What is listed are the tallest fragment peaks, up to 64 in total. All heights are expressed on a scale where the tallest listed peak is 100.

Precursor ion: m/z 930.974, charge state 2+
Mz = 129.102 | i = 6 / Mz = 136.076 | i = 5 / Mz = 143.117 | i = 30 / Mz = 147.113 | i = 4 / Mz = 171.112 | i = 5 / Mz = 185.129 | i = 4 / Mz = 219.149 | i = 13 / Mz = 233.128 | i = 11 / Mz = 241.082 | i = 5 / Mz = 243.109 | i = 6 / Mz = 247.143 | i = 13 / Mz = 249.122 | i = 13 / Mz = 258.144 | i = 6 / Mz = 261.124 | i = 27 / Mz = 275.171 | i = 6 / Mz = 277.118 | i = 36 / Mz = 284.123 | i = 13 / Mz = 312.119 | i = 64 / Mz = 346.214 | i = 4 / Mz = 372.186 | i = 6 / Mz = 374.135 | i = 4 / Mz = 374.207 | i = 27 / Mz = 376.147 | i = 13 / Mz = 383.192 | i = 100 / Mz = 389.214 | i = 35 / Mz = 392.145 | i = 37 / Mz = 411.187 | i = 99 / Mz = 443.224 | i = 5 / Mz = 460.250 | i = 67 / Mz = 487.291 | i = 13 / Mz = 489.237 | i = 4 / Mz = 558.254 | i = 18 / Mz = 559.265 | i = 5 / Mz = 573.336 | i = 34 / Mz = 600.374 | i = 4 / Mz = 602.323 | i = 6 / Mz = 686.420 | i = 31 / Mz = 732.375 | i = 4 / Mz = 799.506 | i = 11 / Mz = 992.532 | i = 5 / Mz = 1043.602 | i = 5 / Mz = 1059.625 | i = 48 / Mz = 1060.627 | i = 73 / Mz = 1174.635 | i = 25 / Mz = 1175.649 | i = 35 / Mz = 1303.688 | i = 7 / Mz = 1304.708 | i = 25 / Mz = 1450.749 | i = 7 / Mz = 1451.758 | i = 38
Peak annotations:
* 383.192 = a4+
* 411.187 = b4+
* 460.250 = y4+
* 312.119 = b3+
* 1059.625 = y9+
* 392.145 = internal-FED
* 277.118 = internal-FE
* 389.214 = y3+
* 573.336 = y5+
* 686.420 = y6+
* 143.117 = internal-AV-CO
* 374.207 = internal-PYI
* 261.124 = internal-PY
* 558.254 = b5+
* 376.147 = internal-DPY
* 284.123 = a3+
* 487.291 = internal-PYIL
* 219.149 = internal-VF-CO
* 247.143 = internal-VF
* 249.122 = internal-FE-CO
* 799.506 = y7+
* 233.128 = internal-PY-CO
* 1303.688 = y11+
* 1450.749 = y12+
* 258.144 = y2-NH3+
* 275.171 = y2+
* 372.186 = y3-NH3+
* 243.109 = internal-NQ
* 129.102 = y1-H2O+
* 443.224 = y4-NH3+
* 136.076 = immonium Y
* 171.112 = internal-AV
* 241.082 = b2+
* 489.237 = internal-DPYI
* 600.374 = internal-PYILI
* 374.135 = internal-FED-H2O
* 185.129 = internal-IA
* 147.113 = y1+
Putative peptide: (pyro)-QEAVFEDPYILIANQK 99%
Matched intensity: 79%
Observed mass: 1859.933 Da

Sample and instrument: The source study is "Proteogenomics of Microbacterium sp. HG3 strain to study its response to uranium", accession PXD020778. The sample originates from Microbacterium sp. Conditions of this sample: strain: HG3. Peptides were produced with trypsin as the protease. Acquisition instrument: Q Exactive HF.